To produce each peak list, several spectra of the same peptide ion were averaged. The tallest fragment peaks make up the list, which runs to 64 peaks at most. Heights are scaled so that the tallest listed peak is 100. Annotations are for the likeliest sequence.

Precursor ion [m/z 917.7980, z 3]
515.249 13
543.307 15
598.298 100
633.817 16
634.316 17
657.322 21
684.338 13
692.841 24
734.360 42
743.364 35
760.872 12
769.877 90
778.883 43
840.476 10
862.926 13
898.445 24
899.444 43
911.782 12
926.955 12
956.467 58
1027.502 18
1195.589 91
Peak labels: 515.249 y4; 899.444 y8; 956.467 y9; 1027.502 y10; 1195.589 y12; 598.298 y12++; 633.817 y13++; 684.338 y14++; 543.307 b5; 840.476 b8; 657.322 b12++; 692.841 b13++; 743.364 b14++; 778.883 b15++; 862.926 b17++; 898.445 b18++; 926.955 b19++; 734.360 b14-H2O++; 769.877 b15-H2O++; 911.782 parent-H2O+++; 634.316 y13++ 13C
First choice: TELAKPTVTDQEATAPAAGPTSVDPQR
Match probability: 90%
Could also be: none
PTMs: none; Formula: C116H191N33O44; Matched intensity: 98%; Bond coverage: 10 of 26

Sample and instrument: The sample originates from Zea mays. Fragmentation was done with CID.